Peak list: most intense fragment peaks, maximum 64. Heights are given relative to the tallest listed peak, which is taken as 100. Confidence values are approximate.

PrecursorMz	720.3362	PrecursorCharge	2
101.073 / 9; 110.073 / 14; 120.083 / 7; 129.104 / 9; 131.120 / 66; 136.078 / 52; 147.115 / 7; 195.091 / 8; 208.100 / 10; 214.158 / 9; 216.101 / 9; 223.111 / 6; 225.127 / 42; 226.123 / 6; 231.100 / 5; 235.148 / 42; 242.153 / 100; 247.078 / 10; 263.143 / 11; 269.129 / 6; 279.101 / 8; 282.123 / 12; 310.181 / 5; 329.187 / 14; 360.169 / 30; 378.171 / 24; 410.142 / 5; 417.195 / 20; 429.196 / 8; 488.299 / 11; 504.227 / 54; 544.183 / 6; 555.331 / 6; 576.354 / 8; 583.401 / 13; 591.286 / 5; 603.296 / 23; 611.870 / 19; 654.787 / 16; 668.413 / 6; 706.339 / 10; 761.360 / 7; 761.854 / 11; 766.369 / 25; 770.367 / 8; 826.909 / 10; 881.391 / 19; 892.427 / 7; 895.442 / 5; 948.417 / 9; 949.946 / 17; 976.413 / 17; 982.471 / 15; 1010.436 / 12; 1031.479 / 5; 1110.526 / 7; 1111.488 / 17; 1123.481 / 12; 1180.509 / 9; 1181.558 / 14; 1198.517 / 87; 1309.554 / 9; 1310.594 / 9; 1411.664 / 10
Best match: IQSTEDYVSGHFG (confident)
Calculated mass: 1438.6365 Da
Precursor error: +14.8 ppm
Bonds covered: 10 of 12
Precursor neutral mass: 1438.658 Da
Fragment ions: 101.073 is imm(Q) | 110.073 is imm(H) | 120.083 is imm(F) | 136.078 is imm(Y) | 195.091 is GH internal | 214.158 is a2 | 216.101 is QS internal | 223.111 is y2 | 225.127 is b2-NH3 | 231.100 is TE internal | 235.148 is YV-CO internal | 242.153 is b2 | 263.143 is YV internal | 279.101 is DY internal | 282.123 is SGH internal | 329.187 is b3 | 360.169 is y3 | 378.171 is DYV internal | 417.195 is y4 | 429.196 is SGHF internal | 504.227 is y5 | 603.296 is y6 | 654.787 is y12-H2O++ | 766.369 is y7 | 881.391 is y8 | 1010.436 is y9 | 1111.488 is y10 | 1180.509 is y11-H2O | 1198.517 is y11 | 1309.554 is y12-NH3

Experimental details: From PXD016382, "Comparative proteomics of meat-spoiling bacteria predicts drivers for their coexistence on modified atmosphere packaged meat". Conditions of this sample: material: bacterial cells; medium: meat simulation medium; time: exponential growth phase. Proteins were subjected to digestion with trypsin. Which instrument and fragmentation? Q Exactive HF-X and HCD.